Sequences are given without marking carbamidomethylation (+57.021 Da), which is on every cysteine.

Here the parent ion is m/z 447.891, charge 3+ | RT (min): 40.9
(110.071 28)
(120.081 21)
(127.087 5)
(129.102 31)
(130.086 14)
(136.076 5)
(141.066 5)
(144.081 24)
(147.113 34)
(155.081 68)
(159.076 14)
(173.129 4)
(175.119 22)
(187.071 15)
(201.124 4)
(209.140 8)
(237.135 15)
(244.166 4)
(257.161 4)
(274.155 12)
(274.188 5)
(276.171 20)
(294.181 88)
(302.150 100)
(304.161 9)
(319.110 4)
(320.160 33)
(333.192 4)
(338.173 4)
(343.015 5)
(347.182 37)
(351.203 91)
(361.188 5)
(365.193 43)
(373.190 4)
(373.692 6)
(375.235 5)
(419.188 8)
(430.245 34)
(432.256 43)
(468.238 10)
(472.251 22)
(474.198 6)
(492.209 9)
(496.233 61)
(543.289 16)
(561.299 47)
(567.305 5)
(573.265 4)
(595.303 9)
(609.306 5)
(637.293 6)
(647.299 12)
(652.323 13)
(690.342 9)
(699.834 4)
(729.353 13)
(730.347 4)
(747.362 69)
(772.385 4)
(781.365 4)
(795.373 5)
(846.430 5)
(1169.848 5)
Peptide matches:
#1 HVQMVGEEGTVR | 99%
PTMs: none | Cleavages seen: 10 of 11 | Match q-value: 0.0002 | Observed mass: 1340.651 Da | Peptide ends: one end was not made by the enzyme
Ion assignments: 175.119: y1, 274.188: y2, 375.235: y3, 432.256: y4, 561.299: y5, 690.342: y6, 747.362: y7, 846.430: y8, 237.135: b2, 365.193: b3, 496.233: b4, 595.303: b5, 652.323: b6, 781.365: b7, 257.161: y2-17, 543.289: y5-18, 729.353: y7-18, 347.182: b3-18, 209.140: a2, 468.238: a4, 567.305: a5, 110.071: H immonium

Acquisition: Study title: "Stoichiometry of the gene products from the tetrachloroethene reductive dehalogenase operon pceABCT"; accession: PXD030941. The peptides result from digestion with trypsin. Measurements were performed with Orbitrap Exploris 480 as the instrument.